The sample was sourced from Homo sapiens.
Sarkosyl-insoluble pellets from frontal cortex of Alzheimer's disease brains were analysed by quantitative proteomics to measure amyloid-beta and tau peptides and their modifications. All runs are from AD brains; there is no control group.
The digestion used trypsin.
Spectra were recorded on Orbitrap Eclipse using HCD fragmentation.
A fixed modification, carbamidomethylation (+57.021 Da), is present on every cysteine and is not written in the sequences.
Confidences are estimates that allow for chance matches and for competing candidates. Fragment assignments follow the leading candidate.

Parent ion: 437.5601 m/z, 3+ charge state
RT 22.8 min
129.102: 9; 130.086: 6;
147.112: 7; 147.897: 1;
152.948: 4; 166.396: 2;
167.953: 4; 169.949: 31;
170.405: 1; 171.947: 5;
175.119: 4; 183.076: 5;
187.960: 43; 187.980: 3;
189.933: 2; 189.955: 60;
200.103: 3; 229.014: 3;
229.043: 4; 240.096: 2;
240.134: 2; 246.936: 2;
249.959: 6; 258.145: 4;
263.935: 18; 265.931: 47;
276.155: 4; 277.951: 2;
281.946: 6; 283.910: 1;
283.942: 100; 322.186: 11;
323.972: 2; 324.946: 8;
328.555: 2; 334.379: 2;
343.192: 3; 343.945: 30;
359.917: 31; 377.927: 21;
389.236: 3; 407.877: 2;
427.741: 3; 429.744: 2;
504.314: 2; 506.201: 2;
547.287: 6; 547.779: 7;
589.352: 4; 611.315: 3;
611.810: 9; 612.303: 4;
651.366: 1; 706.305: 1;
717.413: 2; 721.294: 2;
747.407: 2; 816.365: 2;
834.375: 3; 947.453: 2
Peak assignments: [(129.102, "y1-H2O"), (130.086, "y1-NH3"), (147.112, "y1"), (183.076, "b2-NH3"), (200.103, "b2"), (258.145, "y2-H2O"), (276.155, "y2"), (389.236, "y3"), (427.741, "y7++"), (547.287, "y9-H2O++"), (547.779, "y9-NH3++"), (589.352, "y5"), (611.315, "y10-H2O++"), (611.810, "y10-NH3++"), (717.413, "y6")]
Proposed peptides:
1) AQQEHQSLLEK (90%)
Monoisotopic mass: 1309.6626 Da
Matched intensity: 13%
Bond coverage: 7 of 10
From protein: Kinesin-like protein KIF3A (KIF3A, Q9Y496)
Organism: Homo sapiens
Observed mass: 1309.658 Da
Order not fixed by the main ion series: A1-Q2, Q3-E4, S7-L8